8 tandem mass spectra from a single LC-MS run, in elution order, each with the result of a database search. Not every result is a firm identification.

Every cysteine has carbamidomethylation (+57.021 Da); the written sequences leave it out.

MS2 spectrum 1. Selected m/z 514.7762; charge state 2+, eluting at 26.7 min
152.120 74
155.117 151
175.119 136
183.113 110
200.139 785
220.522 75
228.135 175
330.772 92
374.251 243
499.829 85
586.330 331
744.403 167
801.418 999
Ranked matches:
1. NIGSAPN(+0.98)AKR [98%]
Mods: deamidation on N7
Mass error: -3.1 ppm
Peak annotations:
m/z 175.119: y1
m/z 200.139: a2
m/z 228.135: b2
m/z 374.251: y3
m/z 586.330: y5
m/z 744.403: y7
m/z 801.418: y8

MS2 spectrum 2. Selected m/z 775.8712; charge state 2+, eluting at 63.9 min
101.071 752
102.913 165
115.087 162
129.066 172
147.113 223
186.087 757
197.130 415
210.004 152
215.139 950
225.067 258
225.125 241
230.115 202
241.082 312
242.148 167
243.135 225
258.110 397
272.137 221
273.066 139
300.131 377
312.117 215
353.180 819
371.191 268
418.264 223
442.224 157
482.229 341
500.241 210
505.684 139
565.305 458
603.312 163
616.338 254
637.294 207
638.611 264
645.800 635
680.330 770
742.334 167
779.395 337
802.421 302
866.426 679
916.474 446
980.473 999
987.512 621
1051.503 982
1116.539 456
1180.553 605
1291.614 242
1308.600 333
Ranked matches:
1. EIQEANSVDM(+15.99)SALK [99%]
Mods: oxidation on M10
Mass error: -1.0 ppm
Peak annotations:
m/z 101.071: imm(Q)
m/z 147.113: y1
m/z 186.087: internal-AN
m/z 215.139: a2
m/z 225.125: b2-H2O
m/z 230.115: internal-QE-CO
m/z 242.148: internal-IQ
m/z 243.135: b2
m/z 258.110: internal-QE
m/z 353.180: b3-H2O
m/z 371.191: b3
m/z 418.264: y4
m/z 482.229: b4-H2O
m/z 500.241: b4
m/z 565.305: y5
m/z 645.800: y12-H2O 2+
m/z 680.330: y6
m/z 779.395: y7
m/z 866.426: y8
m/z 916.474: y9-CH4SO
m/z 980.473: y9
m/z 987.512: y10-CH4SO
m/z 1051.503: y10
m/z 1180.553: y11
m/z 1308.600: y12

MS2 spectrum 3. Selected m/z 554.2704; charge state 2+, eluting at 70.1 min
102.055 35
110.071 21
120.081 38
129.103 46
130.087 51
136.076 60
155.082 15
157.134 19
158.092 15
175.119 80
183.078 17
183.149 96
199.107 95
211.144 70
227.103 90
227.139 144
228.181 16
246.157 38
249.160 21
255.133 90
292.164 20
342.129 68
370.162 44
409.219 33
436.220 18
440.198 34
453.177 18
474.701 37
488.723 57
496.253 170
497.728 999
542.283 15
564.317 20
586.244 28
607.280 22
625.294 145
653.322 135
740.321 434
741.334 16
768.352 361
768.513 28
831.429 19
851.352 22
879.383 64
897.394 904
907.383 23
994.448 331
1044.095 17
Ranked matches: unknown

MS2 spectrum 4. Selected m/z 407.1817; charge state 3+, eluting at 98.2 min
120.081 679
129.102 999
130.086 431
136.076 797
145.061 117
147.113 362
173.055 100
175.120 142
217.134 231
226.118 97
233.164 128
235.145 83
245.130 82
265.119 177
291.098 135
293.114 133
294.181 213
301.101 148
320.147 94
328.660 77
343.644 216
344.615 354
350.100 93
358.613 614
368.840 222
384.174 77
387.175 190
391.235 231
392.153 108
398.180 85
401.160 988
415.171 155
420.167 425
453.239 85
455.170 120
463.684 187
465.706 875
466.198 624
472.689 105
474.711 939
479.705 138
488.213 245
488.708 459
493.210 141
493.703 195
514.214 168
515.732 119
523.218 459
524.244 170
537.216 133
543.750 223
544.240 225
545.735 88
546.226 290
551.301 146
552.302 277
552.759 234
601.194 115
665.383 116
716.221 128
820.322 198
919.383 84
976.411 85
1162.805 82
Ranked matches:
1. DGVYENIPFK and a calcium ion in place of two protons (+37.947 Da), position not fixed by the fragments [90%]
Peak annotations:
m/z 120.081: imm(F)
m/z 129.102: y1-H2O
m/z 130.086: y1-NH3
m/z 136.076: imm(Y)
m/z 145.061: a2
m/z 147.113: y1
m/z 173.055: b2
m/z 294.181: y2
m/z 368.840: y9 3+
m/z 384.174: y6-H2O 2+
m/z 391.235: y3
m/z 465.706: y7-H2O 2+
m/z 466.198: y7-NH3 2+
m/z 474.711: y7 2+
m/z 515.732: y8-NH3 2+
m/z 524.244: y8 2+
m/z 543.750: y9-H2O 2+
m/z 544.240: y9-NH3 2+
m/z 552.759: y9 2+
m/z 716.221: b6

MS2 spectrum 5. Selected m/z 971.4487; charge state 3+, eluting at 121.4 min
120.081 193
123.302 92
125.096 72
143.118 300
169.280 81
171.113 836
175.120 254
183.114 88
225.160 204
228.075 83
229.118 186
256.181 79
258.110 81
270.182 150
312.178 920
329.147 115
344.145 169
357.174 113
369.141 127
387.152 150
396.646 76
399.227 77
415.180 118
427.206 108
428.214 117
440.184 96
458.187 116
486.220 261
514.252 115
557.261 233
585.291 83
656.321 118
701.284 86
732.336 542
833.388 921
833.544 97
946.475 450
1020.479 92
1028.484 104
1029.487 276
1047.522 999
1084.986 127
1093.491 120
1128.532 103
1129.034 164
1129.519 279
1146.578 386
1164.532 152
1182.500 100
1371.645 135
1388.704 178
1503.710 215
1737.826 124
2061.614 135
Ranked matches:
1. VAVEDAAAEN(+0.98)GFSFDNQVTITGTFDHR [70%]
2. another sequence or form [30%]
Peak annotations:
m/z 120.081: imm(F)
m/z 143.118: a2
m/z 171.113: b2
m/z 175.120: y1
m/z 229.118: internal-VE
m/z 258.110: internal-DAA
m/z 270.182: b3
m/z 312.178: y2
m/z 329.147: internal-DAAA
m/z 344.145: internal-VED
m/z 387.152: internal-EDAA
m/z 399.227: b4
m/z 415.180: internal-AVED
m/z 427.206: y3
m/z 514.252: b5
m/z 585.291: b6
m/z 656.321: b7
m/z 732.336: y6
m/z 833.388: y7
m/z 946.475: y8
m/z 1047.522: y9
m/z 1084.986: y19-NH3 2+
m/z 1093.491: y19 2+
m/z 1146.578: y10
m/z 1164.532: y21 2+
m/z 1388.704: y12
m/z 1503.710: y13
m/z 1737.826: y15

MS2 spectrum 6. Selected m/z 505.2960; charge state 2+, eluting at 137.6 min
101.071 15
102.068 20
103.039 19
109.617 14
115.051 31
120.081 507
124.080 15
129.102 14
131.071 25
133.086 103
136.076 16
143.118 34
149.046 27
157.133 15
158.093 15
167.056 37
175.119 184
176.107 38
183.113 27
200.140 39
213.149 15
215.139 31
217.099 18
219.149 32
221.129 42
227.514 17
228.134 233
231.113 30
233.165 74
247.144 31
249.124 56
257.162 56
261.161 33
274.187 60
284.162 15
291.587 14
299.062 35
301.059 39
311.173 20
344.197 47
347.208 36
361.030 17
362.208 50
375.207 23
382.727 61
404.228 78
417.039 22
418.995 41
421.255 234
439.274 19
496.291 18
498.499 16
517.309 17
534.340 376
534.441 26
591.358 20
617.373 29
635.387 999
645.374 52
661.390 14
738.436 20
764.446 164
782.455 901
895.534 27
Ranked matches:
1. GGLFTLFVR [99%]
Mods: none
Mass error: +1.8 ppm
Peak annotations:
m/z 115.051: b2
m/z 120.081: imm(F)
m/z 158.093: y1-NH3
m/z 175.119: y1
m/z 200.140: a3
m/z 215.139: internal-TL
m/z 219.149: internal-FV-CO
m/z 221.129: internal-FT-CO
m/z 228.134: b3
m/z 231.113: internal-FT-H2O
m/z 233.165: internal-LF-CO
m/z 247.144: internal-FV
m/z 249.124: internal-FT
m/z 257.162: y2-NH3
m/z 261.161: internal-LF
m/z 274.187: y2
m/z 344.197: internal-LFT-H2O
m/z 362.208: internal-LFT
m/z 382.727: y6-H2O 2+
m/z 404.228: y3-NH3
m/z 421.255: y3
m/z 496.291: precursor-H2O 2+
m/z 517.309: y4-NH3
m/z 534.340: y4
m/z 617.373: y5-H2O
m/z 635.387: y5
m/z 764.446: y6-H2O
m/z 782.455: y6
m/z 895.534: y7

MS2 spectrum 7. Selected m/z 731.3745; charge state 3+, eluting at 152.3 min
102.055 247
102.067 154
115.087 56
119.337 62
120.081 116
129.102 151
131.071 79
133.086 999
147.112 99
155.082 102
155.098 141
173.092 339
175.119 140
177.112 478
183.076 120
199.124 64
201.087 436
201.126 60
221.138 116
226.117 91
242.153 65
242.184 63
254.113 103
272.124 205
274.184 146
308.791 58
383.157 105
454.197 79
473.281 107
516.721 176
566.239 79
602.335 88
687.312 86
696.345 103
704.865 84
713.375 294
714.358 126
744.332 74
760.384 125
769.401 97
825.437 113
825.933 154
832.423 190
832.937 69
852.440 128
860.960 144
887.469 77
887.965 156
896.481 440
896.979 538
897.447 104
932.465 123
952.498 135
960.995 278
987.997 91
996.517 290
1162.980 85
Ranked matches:
1. EAAEAAIQVEVLENLQSVLK plus a calcium ion in place of two protons (+37.947 Da), site not determined [40%]
2. another sequence or form [60%]
Peak annotations:
m/z 102.055: a1
m/z 129.102: y1-H2O
m/z 147.112: y1
m/z 173.092: a2
m/z 183.076: b2-H2O
m/z 201.087: b2
m/z 242.184: y2-H2O
m/z 254.113: b3-H2O
m/z 272.124: b3
m/z 383.157: b4-H2O
m/z 454.197: b5-H2O
m/z 704.865: y12 2+
m/z 760.384: y13-NH3 2+
m/z 825.437: y14 2+
m/z 825.933: y14 2+ isotope
m/z 852.440: y15-NH3 2+
m/z 860.960: y15 2+
m/z 887.469: y16-H2O 2+
m/z 887.965: y16-NH3 2+
m/z 896.481: y16 2+
m/z 896.979: y16 2+ isotope
m/z 960.995: y17 2+
m/z 987.997: y18-NH3 2+
m/z 996.517: y18 2+

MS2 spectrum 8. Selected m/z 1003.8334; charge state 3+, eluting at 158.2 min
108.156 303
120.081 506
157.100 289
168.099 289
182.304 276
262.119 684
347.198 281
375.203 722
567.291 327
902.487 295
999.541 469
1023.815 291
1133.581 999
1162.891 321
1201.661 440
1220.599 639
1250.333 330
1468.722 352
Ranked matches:
1. FNILLDDVSITYM(+15.99)TFSPE(+14.02)FTNAVE(+14.02)AK [35%]
2. another sequence or form [65%]
Peak annotations:
m/z 120.081: imm(F)
m/z 262.119: b2
m/z 375.203: b3
m/z 567.291: y10 2+
m/z 1133.581: y10
m/z 1220.599: y11
m/z 1468.722: y13

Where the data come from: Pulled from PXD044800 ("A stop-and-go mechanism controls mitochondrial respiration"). Source organism: Saccharomyces cerevisiae. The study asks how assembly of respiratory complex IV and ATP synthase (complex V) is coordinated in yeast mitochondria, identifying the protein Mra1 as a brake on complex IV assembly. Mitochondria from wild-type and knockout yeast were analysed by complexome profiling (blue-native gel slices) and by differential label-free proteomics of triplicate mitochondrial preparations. Experimental condition: material: mitochondria. Digestion of the proteins employed trypsin. Measured on Orbitrap Exploris 480.